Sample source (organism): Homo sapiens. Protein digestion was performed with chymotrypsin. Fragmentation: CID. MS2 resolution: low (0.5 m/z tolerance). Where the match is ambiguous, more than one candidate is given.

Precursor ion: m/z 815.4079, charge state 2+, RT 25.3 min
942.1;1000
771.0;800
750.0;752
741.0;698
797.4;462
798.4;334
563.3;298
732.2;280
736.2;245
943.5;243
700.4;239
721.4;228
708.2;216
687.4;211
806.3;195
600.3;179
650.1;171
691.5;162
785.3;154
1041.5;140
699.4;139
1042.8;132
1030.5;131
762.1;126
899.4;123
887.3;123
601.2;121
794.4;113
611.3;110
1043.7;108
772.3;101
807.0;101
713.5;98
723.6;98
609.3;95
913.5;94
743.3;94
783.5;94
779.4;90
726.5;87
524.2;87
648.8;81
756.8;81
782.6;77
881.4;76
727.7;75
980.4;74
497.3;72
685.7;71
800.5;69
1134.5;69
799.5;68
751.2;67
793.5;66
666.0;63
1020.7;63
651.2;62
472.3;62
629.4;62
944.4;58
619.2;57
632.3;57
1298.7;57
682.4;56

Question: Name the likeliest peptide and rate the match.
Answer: {"SQQQKSPEQQETVL": "99%"}

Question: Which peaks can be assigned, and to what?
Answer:
mz,ion
472.3,b4+
600.3,b5+
687.4,b6+
700.4,y6-NH3+ or b12++
741.0,b13-H2O++
750.0,b13++
913.5,b8+
943.5,y8+
944.4,y8+ iso1
1030.5,y9+
1041.5,b9+
1298.7,b11+

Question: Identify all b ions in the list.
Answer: b4, b5, b6, b8, b9, b11 and b13.